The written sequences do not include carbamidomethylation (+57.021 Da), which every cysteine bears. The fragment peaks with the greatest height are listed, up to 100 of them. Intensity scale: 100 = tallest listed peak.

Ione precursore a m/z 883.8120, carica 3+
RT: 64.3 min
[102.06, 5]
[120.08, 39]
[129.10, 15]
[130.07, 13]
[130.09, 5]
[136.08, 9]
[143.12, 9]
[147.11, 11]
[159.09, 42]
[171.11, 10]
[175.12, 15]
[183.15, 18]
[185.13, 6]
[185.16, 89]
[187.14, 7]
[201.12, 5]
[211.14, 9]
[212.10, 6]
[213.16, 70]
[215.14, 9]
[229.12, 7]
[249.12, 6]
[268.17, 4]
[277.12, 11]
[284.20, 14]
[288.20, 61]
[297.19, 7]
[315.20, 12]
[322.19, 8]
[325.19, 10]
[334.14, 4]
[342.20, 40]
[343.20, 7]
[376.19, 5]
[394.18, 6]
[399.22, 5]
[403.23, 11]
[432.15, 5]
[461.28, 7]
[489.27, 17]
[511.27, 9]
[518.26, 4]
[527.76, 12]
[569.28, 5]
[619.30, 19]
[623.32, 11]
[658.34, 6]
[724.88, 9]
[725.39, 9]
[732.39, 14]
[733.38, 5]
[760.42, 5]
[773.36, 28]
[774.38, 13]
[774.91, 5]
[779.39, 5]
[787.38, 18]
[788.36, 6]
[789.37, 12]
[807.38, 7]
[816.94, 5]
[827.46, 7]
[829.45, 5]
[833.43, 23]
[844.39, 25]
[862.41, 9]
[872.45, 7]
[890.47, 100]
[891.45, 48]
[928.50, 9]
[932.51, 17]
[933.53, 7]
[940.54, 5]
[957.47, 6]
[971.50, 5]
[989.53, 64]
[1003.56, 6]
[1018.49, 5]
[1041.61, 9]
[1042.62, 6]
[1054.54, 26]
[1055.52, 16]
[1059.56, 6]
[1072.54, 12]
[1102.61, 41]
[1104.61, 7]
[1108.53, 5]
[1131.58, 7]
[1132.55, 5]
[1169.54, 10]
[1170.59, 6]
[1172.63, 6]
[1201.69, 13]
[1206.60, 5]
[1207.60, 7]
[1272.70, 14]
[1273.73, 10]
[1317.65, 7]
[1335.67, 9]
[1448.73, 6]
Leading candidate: LVEFMTGKDDKIAVLVGTITDDLR
How sure: very strong
Mods: none; Formula: C117H197N29O38S; Calculated mass: 2648.4095 Da; Precursor mass error: +1.8 ppm; Share of listed intensity explained: 53%; Bond coverage: 15 of 23; Neutral mass: 2648.414 Da; Order not shown by the fragments: L1-V2, M5-I12
Assignments:
175.12 → y1
288.20 → y2
403.23 → y3
518.26 → y4
619.30 → y5
732.39 → y6
833.43 → y7
890.47 → y8
989.53 → y9
1102.61 → y10
1201.69 → y11
1272.70 → y12
213.16 → b2
342.20 → b3
489.27 → b4
1448.73 → b13
724.88 → b13^2+
872.45 → y8-H2O
971.50 → y9-H2O
185.16 → a2
461.28 → a4
143.12 → int(AV-CO)
171.11 → int(AV)
185.13 → int(IA)
187.14 → int(TI-CO)
201.12 → int(VE-CO)
215.14 → int(TI)
229.12 → int(VE)
249.12 → int(EF-CO)
277.12 → int(EF)
284.20 → int(IAV)
376.19 → int(VEF)
102.06 → immonium E
120.08 → immonium F

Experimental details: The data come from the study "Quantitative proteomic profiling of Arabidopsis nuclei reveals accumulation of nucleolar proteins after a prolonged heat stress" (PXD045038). Organism(s): Arabidopsis thaliana. Recorded for this sample: strain: Col-0; material: seedling nuclei; time: 15-day-old seedlings; medium: MS medium with 1% sucrose; extract: nuclear protein extract. Cleavage enzyme: trypsin. Mass spectrometer used: Q Exactive Plus.